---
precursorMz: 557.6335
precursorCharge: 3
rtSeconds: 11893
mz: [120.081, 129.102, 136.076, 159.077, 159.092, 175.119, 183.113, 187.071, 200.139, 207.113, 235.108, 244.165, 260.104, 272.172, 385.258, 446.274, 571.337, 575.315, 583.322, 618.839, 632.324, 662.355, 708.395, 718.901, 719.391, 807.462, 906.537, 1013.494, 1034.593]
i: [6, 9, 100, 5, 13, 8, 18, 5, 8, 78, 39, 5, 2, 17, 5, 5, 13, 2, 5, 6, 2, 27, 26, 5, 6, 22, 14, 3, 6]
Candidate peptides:
#1 AYLSAMQVVHWLPR	near certain, 99%
Elemental formula: C78H119N21O18S
Error: +1.4 ppm
Share of listed intensity explained: 84%
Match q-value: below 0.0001
Protein match: Energy transducer TonB (PP_0696, Q88Q02)
Protein positions: 39-52
Protein's organism: Pseudomonas putida
Neutral mass: 1669.879 Da
Order not shown by the fragments: A1-Y2
Assignments:
y1 175.119
y2 272.172
y3 385.258
y4 571.337
y5 708.395
y6 807.462
y7 906.537
y8 1034.593
y9^2 583.322
y10^2 618.839
y11^2 662.355
y12^2 718.901
b2 235.108
a2 207.113
SA internal 159.077
immonium Y 136.076
immonium W 159.092

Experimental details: Sample organism: Pseudomonas putida KT2440. Experimental condition: strain: PaW85 (KT2440 isogenic); material: whole cells; genotype: wild type; medium: M9 glucose + casamino acids; time: mid-log phase. The protease here was trypsin. The mass spectrometer used for acquisition was LTQ Orbitrap XL.